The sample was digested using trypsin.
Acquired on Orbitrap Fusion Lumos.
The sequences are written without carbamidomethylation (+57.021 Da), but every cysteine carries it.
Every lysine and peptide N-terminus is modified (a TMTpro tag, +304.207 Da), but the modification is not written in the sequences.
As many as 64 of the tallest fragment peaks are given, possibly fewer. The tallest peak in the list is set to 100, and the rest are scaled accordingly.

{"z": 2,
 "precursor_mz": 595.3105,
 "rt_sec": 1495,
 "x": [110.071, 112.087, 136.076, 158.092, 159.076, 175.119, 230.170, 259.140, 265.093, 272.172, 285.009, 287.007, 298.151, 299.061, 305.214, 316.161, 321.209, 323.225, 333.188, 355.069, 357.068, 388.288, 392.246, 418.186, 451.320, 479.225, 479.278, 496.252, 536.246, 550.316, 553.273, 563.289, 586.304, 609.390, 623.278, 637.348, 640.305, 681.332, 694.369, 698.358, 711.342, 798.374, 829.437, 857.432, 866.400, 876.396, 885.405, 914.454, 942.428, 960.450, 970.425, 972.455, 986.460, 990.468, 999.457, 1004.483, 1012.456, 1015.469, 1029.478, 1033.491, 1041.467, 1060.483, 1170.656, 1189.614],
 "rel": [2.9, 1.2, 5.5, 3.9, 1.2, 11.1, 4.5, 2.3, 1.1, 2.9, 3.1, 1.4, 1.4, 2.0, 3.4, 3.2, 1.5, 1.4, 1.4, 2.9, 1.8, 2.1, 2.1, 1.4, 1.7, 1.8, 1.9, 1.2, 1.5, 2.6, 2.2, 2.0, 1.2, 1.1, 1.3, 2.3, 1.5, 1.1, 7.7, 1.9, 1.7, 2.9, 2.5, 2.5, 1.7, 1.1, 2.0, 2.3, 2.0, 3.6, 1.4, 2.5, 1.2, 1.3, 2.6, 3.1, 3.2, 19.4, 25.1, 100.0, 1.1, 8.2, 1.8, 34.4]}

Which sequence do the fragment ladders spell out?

Since the precursor at m/z 595.3105 has charge 2+, its neutral mass is 1188.606 Da.

y ladder (C-terminus first), start = water + proton (19.018):
y1 175.119: +156.101 = R
y3 333.188: +158.069 = maybe A + S, or G + T; order not shown
y4 496.252: +163.064 = Y
y5 553.273: +57.021 = G
y6 640.305: +87.032 = S
y7 711.342: +71.037 = A
y8 798.374: +87.032 = S
Last y ion to MH+: 391.24 = S with the terminal +304.21

We read the b series from the N-terminus, starting from a proton (1.007):
b1 392.246: +391.239 = S with the terminal +304.21
b2 479.278: +87.032 = S
b3 550.316: +71.038 = A
b4 637.348: +87.032 = S
b5 694.369: +57.021 = G
b6 857.432: +163.063 = Y
b7 914.454: +57.022 = G
(MH+ - H2O) less the final b ion: 257.15 = maybe R + T; order not shown

Between the cleavages of b 914.454 and y 175.119, by the precursor mass: 101.05 = T

Peptide: SSASGYGTR | calculated mass: 1188.606 Da.

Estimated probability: 0.99
Peaks accounted for:
| m/z | ion |
|---|---|
| 112.087 | imm. R-NH3 |
| 136.076 | imm. Y |
| 158.092 | y1-NH3 |
| 175.119 | y1 |
| 259.140 | y2-NH3 |
| 305.214 | whole tag |
| 316.161 | y3-NH3 |
| 333.188 | y3 |
| 392.246 | b1 |
| 479.225 | y4-NH3 |
| 479.278 | b2 |
| 496.252 | y4 |
| 536.246 | y5-NH3 |
| 550.316 | b3 |
| 553.273 | y5 |
| 586.304 | precursor-H2O(2+) |
| 623.278 | y6-NH3 |
| 637.348 | b4 |
| 640.305 | y6 |
| 694.369 | b5 |
| 711.342 | y7 |
| 798.374 | y8 |
| 829.437 | a6 |
| 857.432 | b6 |
| 914.454 | b7 |
| 1189.614 | precursor |